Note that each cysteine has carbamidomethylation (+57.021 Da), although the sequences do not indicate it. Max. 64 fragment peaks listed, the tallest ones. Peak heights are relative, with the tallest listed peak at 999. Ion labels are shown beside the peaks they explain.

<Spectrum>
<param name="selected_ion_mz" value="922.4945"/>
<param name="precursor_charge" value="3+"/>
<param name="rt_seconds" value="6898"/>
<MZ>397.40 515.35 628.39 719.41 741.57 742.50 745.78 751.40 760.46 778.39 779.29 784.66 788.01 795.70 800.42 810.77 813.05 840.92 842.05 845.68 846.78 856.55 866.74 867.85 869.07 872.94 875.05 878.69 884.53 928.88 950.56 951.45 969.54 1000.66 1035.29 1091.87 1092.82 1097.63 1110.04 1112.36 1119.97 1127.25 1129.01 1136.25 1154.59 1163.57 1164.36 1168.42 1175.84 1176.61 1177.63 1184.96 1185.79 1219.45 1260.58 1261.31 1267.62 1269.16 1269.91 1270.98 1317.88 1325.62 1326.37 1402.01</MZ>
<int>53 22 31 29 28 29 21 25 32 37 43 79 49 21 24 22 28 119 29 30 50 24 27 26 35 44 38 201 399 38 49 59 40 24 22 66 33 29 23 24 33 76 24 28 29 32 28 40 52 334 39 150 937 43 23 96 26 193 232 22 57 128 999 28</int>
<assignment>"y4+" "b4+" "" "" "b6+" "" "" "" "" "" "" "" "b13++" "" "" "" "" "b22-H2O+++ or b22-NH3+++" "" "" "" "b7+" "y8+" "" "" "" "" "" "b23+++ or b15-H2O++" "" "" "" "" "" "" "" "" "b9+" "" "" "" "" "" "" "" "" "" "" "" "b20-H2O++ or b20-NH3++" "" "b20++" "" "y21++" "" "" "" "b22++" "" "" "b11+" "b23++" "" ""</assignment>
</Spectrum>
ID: ISKWILDIQYGKEPNNPWSVPALP
Estimated probability: 99%
PTMs: none
Elemental formula: C131H197N31O35
Error: +1.0 ppm
Backbone bonds with an ion: 11 of 23
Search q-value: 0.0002
Precursor neutral mass: 2764.462 Da
Residues whose order the peaks leave open: I1-K3, I8-Q9, Y10-G11, K12-E13, P14-N16, P17-V20, P21-A22

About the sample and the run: The sample was obtained from Schizosaccharomyces pombe OY26. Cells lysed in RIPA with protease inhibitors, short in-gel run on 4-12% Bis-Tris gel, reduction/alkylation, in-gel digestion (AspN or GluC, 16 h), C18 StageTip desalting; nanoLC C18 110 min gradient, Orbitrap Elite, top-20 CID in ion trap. The sample: strain: oy26; material: whole cell lysate; extract: in-gel digest with GluC. The digest was prepared with Glu-C. Recorded with CID fragmentation (instrument: LTQ Orbitrap Elite). Low-resolution MS/MS; allow 0.5 m/z on fragment masses.